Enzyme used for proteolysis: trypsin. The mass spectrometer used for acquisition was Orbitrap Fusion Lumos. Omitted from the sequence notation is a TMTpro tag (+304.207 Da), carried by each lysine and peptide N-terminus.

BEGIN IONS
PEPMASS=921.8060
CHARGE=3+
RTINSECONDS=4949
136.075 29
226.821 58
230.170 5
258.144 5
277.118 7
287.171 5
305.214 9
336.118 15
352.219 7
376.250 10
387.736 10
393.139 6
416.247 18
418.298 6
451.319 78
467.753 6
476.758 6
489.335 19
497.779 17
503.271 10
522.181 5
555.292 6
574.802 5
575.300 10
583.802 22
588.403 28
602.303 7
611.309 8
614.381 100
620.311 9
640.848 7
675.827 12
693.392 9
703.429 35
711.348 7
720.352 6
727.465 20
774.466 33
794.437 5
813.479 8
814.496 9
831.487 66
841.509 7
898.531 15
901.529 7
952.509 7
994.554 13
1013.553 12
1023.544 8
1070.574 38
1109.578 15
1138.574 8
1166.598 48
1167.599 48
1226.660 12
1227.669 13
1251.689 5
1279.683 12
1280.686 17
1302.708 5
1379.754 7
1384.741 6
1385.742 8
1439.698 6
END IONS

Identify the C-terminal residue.
Lysine, written K.

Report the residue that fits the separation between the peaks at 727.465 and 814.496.
Gap of 87.031 observed, consistent with residue mass 87.032 for serine (S).

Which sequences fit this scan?
LAGM(+15.99)TGTADTEAFEFSSIYK (secure, 99%)

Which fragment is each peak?
* 614.381 = y2
* 451.319 = y1
* 136.075 = imm(Y)
* 727.465 = y3
* 489.335 = b2
* 305.214 = tag ion
* 693.392 = b4
* 814.496 = y4
* 1023.544 = b8
* 1138.574 = b9
* 952.509 = b7
* 901.529 = y5
* 1439.698 = b12
* 418.298 = b1
* 794.437 = b5

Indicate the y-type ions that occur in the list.
y1, y2, y3, y4 and y5.